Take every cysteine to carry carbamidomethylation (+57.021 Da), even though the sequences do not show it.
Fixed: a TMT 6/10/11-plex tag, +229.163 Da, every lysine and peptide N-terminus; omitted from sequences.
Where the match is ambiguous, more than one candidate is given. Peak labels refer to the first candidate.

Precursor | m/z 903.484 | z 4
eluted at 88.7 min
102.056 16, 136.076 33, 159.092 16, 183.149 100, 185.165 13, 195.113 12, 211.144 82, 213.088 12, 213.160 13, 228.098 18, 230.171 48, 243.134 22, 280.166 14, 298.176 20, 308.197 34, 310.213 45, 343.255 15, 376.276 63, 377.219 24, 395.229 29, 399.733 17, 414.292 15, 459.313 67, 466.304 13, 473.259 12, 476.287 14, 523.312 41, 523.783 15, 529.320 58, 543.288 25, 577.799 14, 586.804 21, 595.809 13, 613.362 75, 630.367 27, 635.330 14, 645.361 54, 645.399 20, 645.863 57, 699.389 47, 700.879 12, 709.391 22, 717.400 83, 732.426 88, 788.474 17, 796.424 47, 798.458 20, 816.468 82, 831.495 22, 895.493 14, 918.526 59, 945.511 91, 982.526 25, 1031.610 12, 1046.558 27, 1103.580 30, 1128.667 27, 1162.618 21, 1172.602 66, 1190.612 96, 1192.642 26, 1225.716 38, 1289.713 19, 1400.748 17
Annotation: 376.276 is y1+ +K | 523.312 is y2+ +M[Oxidation] | 709.391 is y3+ +W | 796.424 is y4+ +S | 895.493 is y5+ +V | 982.526 is y6+ +S | 1289.713 is y9+ +PPI | 645.361 is y9++ | 1162.618 is y19++ | 343.255 is b1+ +L | 414.292 is b2+ +A | 529.320 is b3+ +D | 630.367 is b4+ +T | 717.400 is b5+ +S | 816.468 is b6+ +V | 945.511 is b7+ +E | 1046.558 is b8+ +T | 1103.580 is b9+ +G | 1190.612 is b10+ +S | 1400.748 is b12+ +PI | 459.313 is y2-CH4SO+ | 732.426 is y4-CH4SO+ | 831.495 is y5-CH4SO+ | 918.526 is y6-CH4SO+ | 1031.610 is y7-CH4SO+ | 1128.667 is y8-CH4SO+ | 1225.716 is y9-CH4SO+ | 613.362 is y9-CH4SO++ | 699.389 is b5-H2O+ | 798.458 is b6-H2O+ | 1172.602 is b10-H2O+ | 788.474 is a6+ | 183.149 is int(PI-CO) | 185.165 is int(IV-CO) | 195.113 is int(PP) | 211.144 is int(PI) | 213.160 is int(IV) | 243.134 is int(LE) | 280.166 is int(SPI-H2O) | 298.176 is int(SPI) | 308.197 is int(PPI) | 310.213 is int(PIV) | 395.229 is int(PPIS) | 102.056 is E immonium | 136.076 is Y immonium | 159.092 is W immonium | 230.171 is intact tag | 645.863 is y9++ 13C
Best candidate: LADTSVETGSPIVLEATYSGTPPISVSWM[Oxidation]K
ID confidence: 99%
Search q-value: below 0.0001
Protein's organism: Mus musculus
Order not fixed by the main ion series: V13-T21, P22-I24

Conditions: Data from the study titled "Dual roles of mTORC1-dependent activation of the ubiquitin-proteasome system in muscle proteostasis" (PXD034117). The biological material was derived from Mus musculus. Sample details: material: skeletal muscle. Proteolytic enzyme: trypsin. Tandem mass spectra were obtained on Q Exactive HF.